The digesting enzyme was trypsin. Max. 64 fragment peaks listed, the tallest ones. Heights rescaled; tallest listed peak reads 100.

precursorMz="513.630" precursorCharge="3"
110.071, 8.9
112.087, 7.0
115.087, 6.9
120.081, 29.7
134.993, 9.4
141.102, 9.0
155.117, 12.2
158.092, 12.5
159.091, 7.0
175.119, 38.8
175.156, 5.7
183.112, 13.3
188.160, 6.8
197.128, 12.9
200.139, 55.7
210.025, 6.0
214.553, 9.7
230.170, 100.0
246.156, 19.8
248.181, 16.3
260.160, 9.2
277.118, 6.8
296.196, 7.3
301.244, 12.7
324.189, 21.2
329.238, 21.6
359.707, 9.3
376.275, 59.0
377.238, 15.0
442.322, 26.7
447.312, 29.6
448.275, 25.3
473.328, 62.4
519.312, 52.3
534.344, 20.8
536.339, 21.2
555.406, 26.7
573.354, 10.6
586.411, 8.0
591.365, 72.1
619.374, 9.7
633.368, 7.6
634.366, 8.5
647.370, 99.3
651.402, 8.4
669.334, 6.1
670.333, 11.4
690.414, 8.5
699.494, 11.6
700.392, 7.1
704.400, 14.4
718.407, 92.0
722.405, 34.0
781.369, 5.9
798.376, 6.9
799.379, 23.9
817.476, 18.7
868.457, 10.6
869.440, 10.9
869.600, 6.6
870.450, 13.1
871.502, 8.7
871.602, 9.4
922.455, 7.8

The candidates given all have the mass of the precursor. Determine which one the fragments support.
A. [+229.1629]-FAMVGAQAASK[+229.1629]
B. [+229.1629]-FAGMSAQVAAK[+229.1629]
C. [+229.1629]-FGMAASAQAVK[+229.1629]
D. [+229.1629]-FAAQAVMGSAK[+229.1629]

Best fit: D
Count the b and y ions that match: 4 for A, 5 for B, 2 for C and 11 for D.

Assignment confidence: 99%
Peak annotations: y1 = 376.275, y2 = 447.312, y3 = 534.344, y4 = 591.365, y5 = 722.405, b1 = 377.238, b2 = 448.275, b3 = 519.312, b4 = 647.370, b5 = 718.407, b6 = 817.476, y4-H2O = 573.354, y5-H2O = 704.400, b5-H2O = 700.392, a4 = 619.374, a5 = 690.414, imm(F) = 120.081, cleaved tag = 230.170